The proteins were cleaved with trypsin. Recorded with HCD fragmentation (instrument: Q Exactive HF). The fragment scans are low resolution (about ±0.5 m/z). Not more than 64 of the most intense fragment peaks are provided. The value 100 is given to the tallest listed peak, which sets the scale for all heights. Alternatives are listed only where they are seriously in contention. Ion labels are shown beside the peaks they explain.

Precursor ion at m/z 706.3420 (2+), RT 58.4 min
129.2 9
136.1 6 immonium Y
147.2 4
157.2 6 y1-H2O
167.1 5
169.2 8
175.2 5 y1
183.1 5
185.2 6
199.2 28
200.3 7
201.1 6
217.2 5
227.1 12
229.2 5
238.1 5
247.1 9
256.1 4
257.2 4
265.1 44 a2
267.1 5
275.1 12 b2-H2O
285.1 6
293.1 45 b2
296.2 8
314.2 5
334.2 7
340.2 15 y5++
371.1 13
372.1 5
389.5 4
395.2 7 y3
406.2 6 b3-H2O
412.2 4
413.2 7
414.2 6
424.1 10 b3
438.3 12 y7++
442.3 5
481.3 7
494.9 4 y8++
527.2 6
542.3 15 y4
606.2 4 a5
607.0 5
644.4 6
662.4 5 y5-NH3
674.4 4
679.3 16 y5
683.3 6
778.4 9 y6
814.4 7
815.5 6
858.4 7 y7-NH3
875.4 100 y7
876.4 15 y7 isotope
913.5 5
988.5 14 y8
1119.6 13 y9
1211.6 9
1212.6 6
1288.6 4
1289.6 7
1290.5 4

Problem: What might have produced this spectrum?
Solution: EYMLPVHFYGR
Confidence in the match: 0.99

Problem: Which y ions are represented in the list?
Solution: y1, y3, y4, y5, y6, y7, y8 and y9.

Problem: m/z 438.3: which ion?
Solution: The ion y7++ gives the peak at m/z 438.3; it corresponds to the last 7 residues (PVHFYGR), charge 2+.

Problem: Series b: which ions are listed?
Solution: b2 and b3.

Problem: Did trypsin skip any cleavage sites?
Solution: No, none.